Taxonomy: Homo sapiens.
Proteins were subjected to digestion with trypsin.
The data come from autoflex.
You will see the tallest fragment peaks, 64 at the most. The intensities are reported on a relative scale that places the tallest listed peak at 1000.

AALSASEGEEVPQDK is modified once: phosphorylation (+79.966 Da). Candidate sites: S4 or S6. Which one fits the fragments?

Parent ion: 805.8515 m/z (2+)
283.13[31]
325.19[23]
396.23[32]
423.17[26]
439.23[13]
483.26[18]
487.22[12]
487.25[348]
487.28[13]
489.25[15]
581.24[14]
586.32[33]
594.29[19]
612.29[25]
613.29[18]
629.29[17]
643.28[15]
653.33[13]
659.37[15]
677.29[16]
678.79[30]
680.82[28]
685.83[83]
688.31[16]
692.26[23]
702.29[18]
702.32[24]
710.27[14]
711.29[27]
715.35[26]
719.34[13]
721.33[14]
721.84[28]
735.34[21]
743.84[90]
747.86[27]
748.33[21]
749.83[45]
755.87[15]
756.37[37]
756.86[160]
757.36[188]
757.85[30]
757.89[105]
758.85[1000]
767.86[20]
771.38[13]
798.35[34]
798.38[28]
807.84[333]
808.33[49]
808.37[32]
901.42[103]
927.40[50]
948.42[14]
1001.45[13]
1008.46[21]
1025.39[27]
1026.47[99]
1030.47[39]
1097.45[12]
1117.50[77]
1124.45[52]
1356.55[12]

When tested against b4 at 423.17 and y10 at 1117.50, the placement at S4 holds and the placement at S6 does not. Answer: S4 (AALS(ph)ASEGEEVPQDK).

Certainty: 0.99
Identified fragments: 487.25 y4 | 586.32 y5 | 715.35 y6 | 901.42 y8 | 1030.47 y9 | 1117.50 y10 | 423.17 b4 | 581.24 b6 | 710.27 b7 | 1025.39 b10 | 1124.45 b11 | 629.29 y12-H3PO4(2+) | 685.83 y13-H3PO4(2+) | 325.19 b4-H3PO4 | 396.23 b5-H3PO4 | 483.26 b6-H3PO4 | 612.29 b7-H3PO4 | 692.26 b7-H2O | 798.35 b9-H3PO4 | 927.40 b10-H3PO4 | 1026.47 b11-H3PO4 | 756.86 p-H3PO4(2+) | 757.36 p-H3PO4(2+)+i